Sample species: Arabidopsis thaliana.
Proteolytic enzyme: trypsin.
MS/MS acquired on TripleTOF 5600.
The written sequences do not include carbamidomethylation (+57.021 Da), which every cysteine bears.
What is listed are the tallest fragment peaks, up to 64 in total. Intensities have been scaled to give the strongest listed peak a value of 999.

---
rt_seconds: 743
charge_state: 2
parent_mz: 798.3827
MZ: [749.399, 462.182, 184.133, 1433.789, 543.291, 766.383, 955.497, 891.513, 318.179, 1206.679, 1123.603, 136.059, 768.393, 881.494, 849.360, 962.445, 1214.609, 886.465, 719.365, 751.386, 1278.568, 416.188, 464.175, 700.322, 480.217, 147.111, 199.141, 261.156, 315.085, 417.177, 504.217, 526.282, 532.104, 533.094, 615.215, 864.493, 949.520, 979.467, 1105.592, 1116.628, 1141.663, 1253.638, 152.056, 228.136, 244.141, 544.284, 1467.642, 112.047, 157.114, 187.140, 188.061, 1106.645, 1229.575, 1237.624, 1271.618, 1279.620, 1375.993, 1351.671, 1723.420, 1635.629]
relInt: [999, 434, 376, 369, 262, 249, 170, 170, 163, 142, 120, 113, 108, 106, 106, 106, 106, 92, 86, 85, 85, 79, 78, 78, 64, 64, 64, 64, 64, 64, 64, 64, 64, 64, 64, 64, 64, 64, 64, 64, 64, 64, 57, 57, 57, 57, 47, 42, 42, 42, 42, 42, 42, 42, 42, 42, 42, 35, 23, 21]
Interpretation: GAVM(+15.99)EILRS(+79.97)PQGNK (very strong, 99%)
Modified residues: oxidation on M4 and phosphorylation on S9; Formula: C63H111N20O24PS; Precursor mass error: -1.9 ppm; Backbone bonds with an ion: 8 of 13; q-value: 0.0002; Order taken from the database: G1-V3, M4-E5, L7-R8, P10-Q11
Explained peaks:
y1	147.111
b3	228.136
y2	261.156
y3	318.179
b5	504.217
y5	543.291
precursor-98^2+	749.399
precursor-64^2+	766.383
y7-17	849.360
y8-98	881.494
b8	886.465
b9-98	955.497
y8-17	962.445
y8	979.467
y10-98	1123.603
b12-98	1237.624
b12-64	1271.618
b11	1278.568
b13-98	1351.671